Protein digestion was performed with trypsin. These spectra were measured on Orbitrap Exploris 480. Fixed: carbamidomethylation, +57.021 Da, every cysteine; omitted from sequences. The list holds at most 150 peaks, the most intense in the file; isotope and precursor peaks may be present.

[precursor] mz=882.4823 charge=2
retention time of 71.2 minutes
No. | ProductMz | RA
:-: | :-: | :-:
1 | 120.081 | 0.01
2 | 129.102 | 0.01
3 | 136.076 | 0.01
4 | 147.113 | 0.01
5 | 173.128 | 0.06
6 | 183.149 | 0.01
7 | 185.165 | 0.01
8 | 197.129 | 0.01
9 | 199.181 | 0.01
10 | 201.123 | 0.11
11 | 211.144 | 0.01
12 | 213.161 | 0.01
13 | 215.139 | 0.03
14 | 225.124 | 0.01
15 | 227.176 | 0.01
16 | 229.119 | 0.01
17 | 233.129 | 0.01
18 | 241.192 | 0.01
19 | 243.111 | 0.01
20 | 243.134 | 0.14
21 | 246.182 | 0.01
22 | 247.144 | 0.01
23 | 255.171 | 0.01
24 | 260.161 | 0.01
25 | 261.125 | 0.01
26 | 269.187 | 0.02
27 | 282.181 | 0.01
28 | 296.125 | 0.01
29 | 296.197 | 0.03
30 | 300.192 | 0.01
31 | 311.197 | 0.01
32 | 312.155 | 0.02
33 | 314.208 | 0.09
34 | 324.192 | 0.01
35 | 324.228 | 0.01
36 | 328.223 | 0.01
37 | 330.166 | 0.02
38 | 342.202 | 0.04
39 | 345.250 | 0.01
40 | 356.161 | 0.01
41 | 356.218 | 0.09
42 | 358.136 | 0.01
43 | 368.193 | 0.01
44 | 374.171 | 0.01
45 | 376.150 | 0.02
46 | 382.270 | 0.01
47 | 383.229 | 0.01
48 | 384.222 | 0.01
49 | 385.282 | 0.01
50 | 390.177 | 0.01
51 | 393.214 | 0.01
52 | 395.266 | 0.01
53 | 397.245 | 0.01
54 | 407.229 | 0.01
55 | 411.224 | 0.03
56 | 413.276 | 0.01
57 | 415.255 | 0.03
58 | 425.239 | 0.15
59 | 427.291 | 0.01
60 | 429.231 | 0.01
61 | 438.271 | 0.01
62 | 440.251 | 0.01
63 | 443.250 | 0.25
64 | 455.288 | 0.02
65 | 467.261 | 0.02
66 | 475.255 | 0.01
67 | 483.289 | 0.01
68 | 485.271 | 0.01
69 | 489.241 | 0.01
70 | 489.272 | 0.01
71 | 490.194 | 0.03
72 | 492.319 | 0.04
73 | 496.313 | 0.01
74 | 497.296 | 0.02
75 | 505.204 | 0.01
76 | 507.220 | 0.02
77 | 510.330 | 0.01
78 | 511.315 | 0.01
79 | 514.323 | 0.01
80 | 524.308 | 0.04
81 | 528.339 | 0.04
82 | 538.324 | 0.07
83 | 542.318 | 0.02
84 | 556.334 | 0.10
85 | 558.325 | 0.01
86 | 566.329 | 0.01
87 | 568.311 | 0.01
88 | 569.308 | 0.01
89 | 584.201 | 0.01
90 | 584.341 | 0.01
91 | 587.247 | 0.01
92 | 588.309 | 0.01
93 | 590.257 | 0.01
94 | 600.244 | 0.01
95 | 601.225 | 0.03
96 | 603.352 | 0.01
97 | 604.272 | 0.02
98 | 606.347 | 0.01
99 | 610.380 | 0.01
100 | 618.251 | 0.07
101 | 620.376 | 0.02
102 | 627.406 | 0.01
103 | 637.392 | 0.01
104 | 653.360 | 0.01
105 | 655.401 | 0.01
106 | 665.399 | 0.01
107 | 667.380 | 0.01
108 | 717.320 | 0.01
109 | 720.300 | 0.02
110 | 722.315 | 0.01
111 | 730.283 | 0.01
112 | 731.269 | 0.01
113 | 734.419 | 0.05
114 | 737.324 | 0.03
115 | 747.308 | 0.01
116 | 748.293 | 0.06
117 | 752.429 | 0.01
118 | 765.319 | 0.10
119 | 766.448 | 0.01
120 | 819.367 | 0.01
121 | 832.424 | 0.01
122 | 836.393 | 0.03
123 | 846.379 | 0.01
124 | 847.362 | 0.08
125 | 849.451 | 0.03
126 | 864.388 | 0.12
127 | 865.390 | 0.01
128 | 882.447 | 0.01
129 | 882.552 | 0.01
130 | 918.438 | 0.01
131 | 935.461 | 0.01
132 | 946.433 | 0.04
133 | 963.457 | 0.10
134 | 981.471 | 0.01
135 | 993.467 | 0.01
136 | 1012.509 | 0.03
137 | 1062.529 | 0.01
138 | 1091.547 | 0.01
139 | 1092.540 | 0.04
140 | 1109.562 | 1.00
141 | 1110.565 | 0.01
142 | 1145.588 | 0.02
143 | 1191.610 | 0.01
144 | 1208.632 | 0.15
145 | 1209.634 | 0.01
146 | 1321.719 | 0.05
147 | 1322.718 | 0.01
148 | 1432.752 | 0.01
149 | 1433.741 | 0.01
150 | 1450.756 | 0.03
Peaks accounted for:
imm. F 120.081
y1-H2O 129.102
imm. Y 136.076
y1 147.113
a2 173.128
internal LV-CO 185.165
internal VP 197.129
internal II-CO 199.181
b2 201.123
internal LV 213.161
internal IE-CO 215.139
internal IE-H2O 225.124
internal II 227.176
internal PY-CO 233.129
internal IE 243.134
y2 246.182
internal FV 247.144
internal PY 261.125
b3-H2O 296.197
b3 314.208
internal ELV-H2O 324.192
y3-NH3 328.223
internal ELV 342.202
y3 345.250
internal IIE 356.218
internal DNQ 358.136
internal PYD 376.150
internal NQF 390.177
a4 415.255
b4-H2O 425.239
b4 443.250
internal IELV 455.288
internal PYDN 490.194
y4 492.319
internal DNQF 505.204
a5 528.339
b5-H2O 538.324
b5 556.334
y5-NH3 603.352
internal PYDNQ 618.251
y5 620.376
a6 627.406
b6-H2O 637.392
b6 655.401
y6 734.419
internal PYDNQF 765.319
y7-NH3 832.424
y7 849.451
y8 1012.509
y9-H2O 1091.547
y9-NH3 1092.540
y9 1109.562
y9 isotope 1110.565
y10-NH3 1191.610
y10 1208.632
y10 isotope 1209.634
y11 1321.719
y11 isotope 1322.718
y12-H2O 1432.752
y12-NH3 1433.741
y12 1450.756
Hits:
1. SIIELVPYDNQFVVK 0.99
Modifications: none | Mass error: -0.3 ppm | Share of listed intensity explained: 72% | Backbone bonds with an ion: 13 of 14 | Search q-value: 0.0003 | Stretches of unproven order: S1-I2